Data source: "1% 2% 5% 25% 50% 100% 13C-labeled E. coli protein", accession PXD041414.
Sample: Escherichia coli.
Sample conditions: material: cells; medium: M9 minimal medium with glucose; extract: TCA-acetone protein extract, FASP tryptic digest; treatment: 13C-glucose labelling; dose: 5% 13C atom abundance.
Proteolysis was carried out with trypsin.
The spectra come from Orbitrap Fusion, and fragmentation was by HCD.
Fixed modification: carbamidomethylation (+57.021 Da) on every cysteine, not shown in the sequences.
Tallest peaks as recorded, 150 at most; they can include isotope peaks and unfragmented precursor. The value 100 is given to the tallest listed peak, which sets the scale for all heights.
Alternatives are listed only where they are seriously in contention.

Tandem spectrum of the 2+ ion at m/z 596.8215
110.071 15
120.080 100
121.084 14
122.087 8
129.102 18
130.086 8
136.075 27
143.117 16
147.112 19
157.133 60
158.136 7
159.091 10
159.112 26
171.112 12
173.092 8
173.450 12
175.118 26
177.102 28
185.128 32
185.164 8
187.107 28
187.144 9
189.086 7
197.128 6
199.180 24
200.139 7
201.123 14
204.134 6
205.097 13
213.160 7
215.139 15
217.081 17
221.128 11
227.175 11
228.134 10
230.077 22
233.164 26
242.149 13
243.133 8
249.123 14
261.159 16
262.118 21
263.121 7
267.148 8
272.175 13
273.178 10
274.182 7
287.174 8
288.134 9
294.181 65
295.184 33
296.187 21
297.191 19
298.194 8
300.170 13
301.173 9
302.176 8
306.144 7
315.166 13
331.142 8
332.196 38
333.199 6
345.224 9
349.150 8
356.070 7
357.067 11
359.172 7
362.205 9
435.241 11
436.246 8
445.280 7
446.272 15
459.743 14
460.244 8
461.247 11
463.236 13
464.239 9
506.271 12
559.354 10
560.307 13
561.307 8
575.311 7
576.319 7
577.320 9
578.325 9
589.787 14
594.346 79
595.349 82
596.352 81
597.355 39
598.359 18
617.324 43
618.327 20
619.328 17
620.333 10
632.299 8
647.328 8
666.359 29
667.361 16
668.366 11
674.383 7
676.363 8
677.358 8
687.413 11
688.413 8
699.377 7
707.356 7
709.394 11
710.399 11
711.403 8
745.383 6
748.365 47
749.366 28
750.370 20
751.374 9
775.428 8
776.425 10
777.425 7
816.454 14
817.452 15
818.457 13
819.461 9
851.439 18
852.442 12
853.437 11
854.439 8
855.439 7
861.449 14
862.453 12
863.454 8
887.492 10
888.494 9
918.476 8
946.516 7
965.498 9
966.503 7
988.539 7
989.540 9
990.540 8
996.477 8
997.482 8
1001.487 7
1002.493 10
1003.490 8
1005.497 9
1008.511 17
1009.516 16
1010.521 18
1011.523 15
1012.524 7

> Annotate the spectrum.
120.080 immonium F, 121.084 immonium F+i, 129.102 y1-18, 130.086 y1-17, 147.112 y1, 157.133 a2, 158.136 a2+i, 185.128 b2, 187.107 y2-17, 204.134 y2, 332.196 b3, 333.199 b3+i, 362.205 y4, 445.280 b4, 560.307 y6, 561.307 y6+i, 576.319 b5, 617.324 y7, 618.327 y7+i, 619.328 y7+2i, 620.333 y7+3i, 748.365 y8, 749.366 y8+i, 750.370 y8+2i, 751.374 y8+3i, 861.449 y9, 862.453 y9+i, 863.454 y9+2i, 1008.511 y10, 1009.516 y10+i, 1010.521 y10+2i, 1011.523 y10+3i

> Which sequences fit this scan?
AIFLMGPTASGK
Reliability: firm

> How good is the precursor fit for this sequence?
Compared with the calculated m/z (596.8234), the error amounts to -3.1 ppm.

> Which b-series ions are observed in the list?
b2, b3, b4 and b5.